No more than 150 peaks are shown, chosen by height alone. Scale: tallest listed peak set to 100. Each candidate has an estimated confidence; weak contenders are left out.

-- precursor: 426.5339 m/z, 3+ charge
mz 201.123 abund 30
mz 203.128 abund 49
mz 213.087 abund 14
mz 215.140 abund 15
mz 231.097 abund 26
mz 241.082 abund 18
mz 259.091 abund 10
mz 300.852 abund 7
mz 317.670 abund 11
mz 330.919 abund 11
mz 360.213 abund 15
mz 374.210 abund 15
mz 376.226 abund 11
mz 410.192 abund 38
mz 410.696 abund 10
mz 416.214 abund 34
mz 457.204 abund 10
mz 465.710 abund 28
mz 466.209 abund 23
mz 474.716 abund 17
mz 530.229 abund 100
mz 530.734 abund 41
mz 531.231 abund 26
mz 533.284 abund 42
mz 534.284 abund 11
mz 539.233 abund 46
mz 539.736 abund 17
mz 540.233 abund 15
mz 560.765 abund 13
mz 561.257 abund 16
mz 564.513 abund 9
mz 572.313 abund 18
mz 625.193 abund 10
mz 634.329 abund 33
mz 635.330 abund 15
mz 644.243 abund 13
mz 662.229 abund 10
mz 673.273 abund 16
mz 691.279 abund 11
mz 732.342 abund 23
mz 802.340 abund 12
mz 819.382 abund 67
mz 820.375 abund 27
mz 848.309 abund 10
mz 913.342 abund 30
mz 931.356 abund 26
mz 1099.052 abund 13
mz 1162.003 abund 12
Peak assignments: 416.21: y4 | 572.31: y5 | 732.34: y6 | 819.38: y7 | 410.19: y7^2+ | 474.72: y8^2+ | 539.23: y9^2+ | 201.12: b2 | 802.34: y7-NH3 | 465.71: y8-H2O^2+ | 530.23: y9-H2O^2+ | 231.10: int EE-CO | 241.08: int EE-H2O | 259.09: int EE | 410.70: y7^2+ iso1 | 466.21: y8-H2O^2+ iso1 | 530.73: y9-H2O^2+ iso1 | 531.23: y9-H2O^2+ iso2 | 539.74: y9^2+ iso1 | 540.23: y9^2+ iso2
Assignment: SIEESC(+57.02)RPGDK - 0.99
Mods: carbamidomethylation on C6; Elemental formula: C50H84N16O21S; Calculated monoisotopic mass: 1276.5718 Da; Precursor mass error: +6.3 ppm; From protein: Succinate dehydrogenase [ubiquinone] flavoprotein subunit, mitochondrial (SDHA, P31040); Position in protein: 470-480; Specificity: one end was not made by the enzyme; Residues whose order the peaks leave open: S1-I2, P8-K11

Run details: Source species: Homo sapiens. The sample: strain: HEK293T; material: cells; genotype: HER2 and HA-CB2R overexpression. Enzymatic digestion was performed using trypsin. Instrument and fragmentation method: Q Exactive, HCD.